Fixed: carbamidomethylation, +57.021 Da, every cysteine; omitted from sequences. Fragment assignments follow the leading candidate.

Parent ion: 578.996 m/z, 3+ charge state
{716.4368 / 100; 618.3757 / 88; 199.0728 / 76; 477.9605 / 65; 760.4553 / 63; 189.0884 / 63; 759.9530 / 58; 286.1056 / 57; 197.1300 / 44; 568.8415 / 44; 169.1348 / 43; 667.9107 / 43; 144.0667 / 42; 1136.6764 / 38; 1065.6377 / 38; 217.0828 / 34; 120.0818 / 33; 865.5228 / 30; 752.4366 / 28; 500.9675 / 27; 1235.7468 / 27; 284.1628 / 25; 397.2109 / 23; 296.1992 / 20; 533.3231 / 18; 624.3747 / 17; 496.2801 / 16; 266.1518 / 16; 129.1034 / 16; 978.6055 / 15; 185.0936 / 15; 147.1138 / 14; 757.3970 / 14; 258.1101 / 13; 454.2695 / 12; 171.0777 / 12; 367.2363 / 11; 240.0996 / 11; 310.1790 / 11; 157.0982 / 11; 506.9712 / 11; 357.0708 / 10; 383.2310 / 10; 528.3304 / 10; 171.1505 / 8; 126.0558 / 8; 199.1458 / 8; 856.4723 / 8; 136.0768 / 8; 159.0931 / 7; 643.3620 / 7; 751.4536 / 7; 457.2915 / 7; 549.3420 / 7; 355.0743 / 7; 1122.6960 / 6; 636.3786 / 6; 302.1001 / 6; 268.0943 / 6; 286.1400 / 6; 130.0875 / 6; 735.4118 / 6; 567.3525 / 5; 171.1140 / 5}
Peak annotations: 147.1138 [y_1 +K], 310.1790 [y_2 +Y], 397.2109 [y_3 +S], 496.2801 [y_4 +V], 624.3747 [y_5 +K], 752.4366 [y_6 +Q], 865.5228 [y_7 +L], 978.6055 [y_8 +L], 1065.6377 [y_9 +S], 533.3231 [y_9^2], 1136.6764 [y_10 +A], 568.8415 [y_10^2], 1235.7468 [y_11 +V], 618.3757 [y_11^2], 667.9107 [y_12^2 +V], 716.4368 [y_13^2 +P], 477.9605 [y_13^3], 759.9530 [y_14^2 +S], 506.9712 [y_14^3], 217.0828 [b_2 +DT], 129.1034 [y_1-H2O], 130.0875 [y_1-NH3], 735.4118 [y_6-NH3], 199.0728 [b_2-H2O], 286.1056 [b_3-H2O], 189.0884 [a_2], 157.0982 [int SP-CO], 169.1348 [int PV-CO], 171.1140 [int VA], 171.1505 [int VV-CO], 185.0936 [int SP], 197.1300 [int PV], 199.1458 [int VV], 266.1518 [int SPV-H2O], 284.1628 [int SPV], 286.1400 [int TSP], 296.1992 [int PVV], 367.2363 [int PVVA], 383.2310 [int SPVV], 454.2695 [int PVVAS], 567.3525 [int PVVASL], 136.0768 [Imm-Y], 760.4553 [y_14^2 M+1]
Interpretation: DTSPVVASLLQKVSYK
Est. probability: 99%
Calculated monoisotopic mass: 1733.9564 Da | Backbone bonds with an ion: 14 of 15 | From protein: Arrestin domain-containing protein 1 (ARRDC1, Q8N5I2) | Position in protein: 196-211 | Species: Homo sapiens | Measured neutral mass: 1733.966 Da | Residues whose order the peaks leave open: D1-T2

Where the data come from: This one is from Homo sapiens. The protease used was trypsin. Fragmentation was carried out by HCD.